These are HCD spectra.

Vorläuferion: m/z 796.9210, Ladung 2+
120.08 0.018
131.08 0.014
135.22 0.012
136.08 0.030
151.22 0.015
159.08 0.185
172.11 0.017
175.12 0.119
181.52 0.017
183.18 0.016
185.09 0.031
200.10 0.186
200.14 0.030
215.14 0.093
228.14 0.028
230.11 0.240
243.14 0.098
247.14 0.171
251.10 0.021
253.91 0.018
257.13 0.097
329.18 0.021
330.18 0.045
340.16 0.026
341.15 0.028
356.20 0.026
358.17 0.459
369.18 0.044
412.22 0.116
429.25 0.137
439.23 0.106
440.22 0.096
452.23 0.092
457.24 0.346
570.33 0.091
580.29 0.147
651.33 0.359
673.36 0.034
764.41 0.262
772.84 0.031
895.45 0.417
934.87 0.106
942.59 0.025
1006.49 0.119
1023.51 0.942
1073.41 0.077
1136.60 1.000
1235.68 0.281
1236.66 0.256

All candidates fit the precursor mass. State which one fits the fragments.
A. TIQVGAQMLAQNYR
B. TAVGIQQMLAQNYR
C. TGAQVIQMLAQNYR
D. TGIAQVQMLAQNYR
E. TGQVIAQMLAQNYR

Option: C; peptide: TGAQVIQMLAQNYR.

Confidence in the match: confident, 99%
Annotated peaks:
y1: 175.12
y3: 452.23
y4: 580.29
y5: 651.33
y6: 764.41
y7: 895.45
y8: 1023.51
y9: 1136.60
b2: 159.08
b3: 230.11
b4: 358.17
b5: 457.24
b6: 570.33
y8-17: 1006.49
b4-18: 340.16
b4-17: 341.15
b5-18: 439.23
b5-17: 440.22
a2: 131.08
a4: 330.18
a5: 429.25
internal AQ-28: 172.11
internal AQ: 200.10
internal QV-28: 200.14
internal QV: 228.14
internal GAQ: 257.13
internal GAQV: 356.20
immonium Y: 136.08